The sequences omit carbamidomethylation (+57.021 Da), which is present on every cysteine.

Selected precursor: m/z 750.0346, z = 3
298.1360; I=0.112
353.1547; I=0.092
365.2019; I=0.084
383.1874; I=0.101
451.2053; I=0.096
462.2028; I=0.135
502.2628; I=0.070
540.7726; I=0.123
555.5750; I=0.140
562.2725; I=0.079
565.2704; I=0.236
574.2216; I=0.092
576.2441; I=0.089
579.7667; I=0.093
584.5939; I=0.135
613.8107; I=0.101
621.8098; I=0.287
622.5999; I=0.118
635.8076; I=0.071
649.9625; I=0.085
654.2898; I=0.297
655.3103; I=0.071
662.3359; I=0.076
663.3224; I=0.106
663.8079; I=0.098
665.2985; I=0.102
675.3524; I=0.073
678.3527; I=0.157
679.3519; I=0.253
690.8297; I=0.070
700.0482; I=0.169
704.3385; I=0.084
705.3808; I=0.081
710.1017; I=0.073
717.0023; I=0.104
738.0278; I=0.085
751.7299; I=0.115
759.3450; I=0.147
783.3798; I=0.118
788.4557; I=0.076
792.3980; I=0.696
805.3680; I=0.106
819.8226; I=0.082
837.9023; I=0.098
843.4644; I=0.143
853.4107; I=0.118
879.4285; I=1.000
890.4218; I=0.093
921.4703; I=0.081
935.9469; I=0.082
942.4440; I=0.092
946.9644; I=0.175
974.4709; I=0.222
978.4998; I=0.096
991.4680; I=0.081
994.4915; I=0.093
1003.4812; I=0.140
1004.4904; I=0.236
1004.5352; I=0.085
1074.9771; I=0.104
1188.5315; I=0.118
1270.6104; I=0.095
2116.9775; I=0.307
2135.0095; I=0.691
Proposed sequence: IENLSQHVSDFVSNLNFER
Assignment confidence: almost certain, 99%
Modifications: none | Chemical formula: C98H150N28O33 | Calculated monoisotopic mass: 2247.0920 Da | Precursor mass error: -4.5 ppm | Protein: Apolipoprotein B-100 isoform X1 (apobb.2, A0A9R0AKD4)
Peaks accounted for: y4 at 565.2704; y5 at 678.3527; y6 at 792.3980; y7 at 879.4285; y8 at 978.4998; y17^2+ at 1003.4812; y18 at 2135.0095; b8 at 921.4703; b10^2+ at 562.2725; b11 at 1270.6104; b11^2+ at 635.8076; y11-18^2+ at 655.3103; y14-17^2+ at 837.9023; y17-18^2+ at 994.4915; y18-18 at 2116.9775; b7-17 at 805.3680; b9-17 at 991.4680; b16-18^2+ at 890.4218; SQH internal at 353.1547

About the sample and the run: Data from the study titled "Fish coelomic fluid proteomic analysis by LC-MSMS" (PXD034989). Proteins were proteolysed with trypsin. Spectra were acquired on timsTOF Pro.